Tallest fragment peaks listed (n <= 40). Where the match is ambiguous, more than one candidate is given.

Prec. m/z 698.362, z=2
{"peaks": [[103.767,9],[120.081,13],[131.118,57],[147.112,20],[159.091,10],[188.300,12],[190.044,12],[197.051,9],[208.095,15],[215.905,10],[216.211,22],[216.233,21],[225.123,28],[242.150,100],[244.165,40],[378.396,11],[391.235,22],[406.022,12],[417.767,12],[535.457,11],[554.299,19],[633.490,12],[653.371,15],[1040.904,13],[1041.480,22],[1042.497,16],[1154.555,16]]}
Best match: LQISDGEVYFPK
Posterior probability: 99%
Mods: none; Elemental formula: C65H98N14O20; Calculated monoisotopic mass: 1394.7082 Da; Explained intensity: 52%; From protein: Bromo domain-containing protein (H312_02738, A0A059EYC7); Protein positions: 716-727; Stretches of unproven order: L1-Q2, S4-E7
Assignments: 242.150 b2+ | 244.165 y2+ | 225.123 b2-NH3+ | 391.235 y3+ | 1041.480 y9+ | 147.112 y1+ | 554.299 y4+ | 1154.555 y10+ | 653.371 y5+ | 120.081 imm F

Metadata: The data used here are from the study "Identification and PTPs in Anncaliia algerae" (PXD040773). The sample was prepared from Anncaliia algerae. Sample conditions: material: purified polar tubes from germinated spores; extract: sequential extract: 2.5% SDS, then 2.5% SDS with 100 mM DTT. Cleaved with trypsin. Peptides were fragmented with HCD and the spectra were recorded on Q Exactive HF.